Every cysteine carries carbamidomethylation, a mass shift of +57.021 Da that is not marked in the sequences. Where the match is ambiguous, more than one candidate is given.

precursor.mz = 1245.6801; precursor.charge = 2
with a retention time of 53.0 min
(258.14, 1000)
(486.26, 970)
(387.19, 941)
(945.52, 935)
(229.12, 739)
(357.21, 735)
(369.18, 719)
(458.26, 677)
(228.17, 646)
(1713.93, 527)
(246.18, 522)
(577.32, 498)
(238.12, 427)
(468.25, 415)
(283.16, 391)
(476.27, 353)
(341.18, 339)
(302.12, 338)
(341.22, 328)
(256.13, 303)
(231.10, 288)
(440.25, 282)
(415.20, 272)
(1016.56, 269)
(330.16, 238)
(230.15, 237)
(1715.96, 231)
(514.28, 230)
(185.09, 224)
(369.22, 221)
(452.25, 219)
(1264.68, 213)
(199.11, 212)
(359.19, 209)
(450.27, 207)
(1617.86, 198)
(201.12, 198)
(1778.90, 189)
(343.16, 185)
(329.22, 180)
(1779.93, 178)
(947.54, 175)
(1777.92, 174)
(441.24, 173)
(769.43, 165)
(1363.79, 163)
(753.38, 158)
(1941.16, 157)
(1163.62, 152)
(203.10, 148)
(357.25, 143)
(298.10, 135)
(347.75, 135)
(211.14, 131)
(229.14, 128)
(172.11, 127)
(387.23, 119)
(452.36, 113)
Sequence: VETGVLKPGM[Oxidation]VVTFAPTGLTTEVK
Chance of being right: 0.70
Close rivals: VETGVVKPGM[Oxidation]LVTFAPTGLTTEVK (0.15)
Another sequence also explains some of the peaks.
Measured neutral mass: 2489.346 Da
Identified fragments for the leading candidate: int TGV 258.14, b5 486.26, b4 387.19, y9 945.52, b2 229.12, y3-H2O 357.21, b4-H2O 369.18, y4-H2O 458.26, y2-H2O 228.17, y2 246.18, y5 577.32, int PTG-H2O 238.12, b5-H2O 468.25, y4 476.27, int PGM[Oxidation] 302.12, int PTG 256.13, int ET 231.10, y10 1016.56, b3 330.16, int TT-H2O 185.09, int PTGL 369.22, y12 1264.68, int PT 199.11, a4 359.19, a2 201.12, y11 1163.62, int TT 203.10

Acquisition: Digestion protease: trypsin. Fragmentation mode: HCD.